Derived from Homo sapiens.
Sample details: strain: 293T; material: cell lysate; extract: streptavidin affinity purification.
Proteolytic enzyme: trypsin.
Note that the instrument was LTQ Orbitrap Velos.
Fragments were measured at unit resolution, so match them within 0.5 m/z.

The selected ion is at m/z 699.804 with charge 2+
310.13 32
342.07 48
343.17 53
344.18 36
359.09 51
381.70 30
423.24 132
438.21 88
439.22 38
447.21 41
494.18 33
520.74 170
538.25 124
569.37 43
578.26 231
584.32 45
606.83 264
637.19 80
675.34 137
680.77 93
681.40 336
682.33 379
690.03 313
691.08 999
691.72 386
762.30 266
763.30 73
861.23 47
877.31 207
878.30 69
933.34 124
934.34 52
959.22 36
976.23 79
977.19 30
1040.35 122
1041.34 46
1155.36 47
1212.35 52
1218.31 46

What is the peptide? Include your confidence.
WGDYDSHDIER[Label:13C(6)]
Probability correct: 99%

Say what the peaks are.
310.13 -> y2 | 342.07 -> b3-NH3 | 359.09 -> b3 | 381.70 -> y6^2 | 423.24 -> y3 | 494.18 -> a4 | 520.74 -> y8^2 | 538.25 -> y4 | 569.37 -> y9-H2O^2 | 578.26 -> y9^2 | 606.83 -> y10^2 | 637.19 -> b5 | 675.34 -> y5 | 691.08 -> parent-H2O^2 | 691.72 -> parent-NH3^2 | 762.30 -> y6 | 763.30 -> y6 isotope | 861.23 -> b7 | 877.31 -> y7 | 878.30 -> y7 isotope | 959.22 -> b8-NH3 | 976.23 -> b8 | 977.19 -> b8 isotope | 1040.35 -> y8 | 1041.34 -> y8 isotope | 1155.36 -> y9 | 1212.35 -> y10 | 1218.31 -> b10

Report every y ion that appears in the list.
y2, y3, y4, y5, y6, y7, y8, y9 and y10.

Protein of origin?
Pre-mRNA-processing-splicing factor 8 (PRPF8, Q6P2Q9), residues 1668 to 1678.

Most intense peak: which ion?
The ion at m/z 691.08 is parent-H2O^2, corresponding to the whole peptide after loss of water.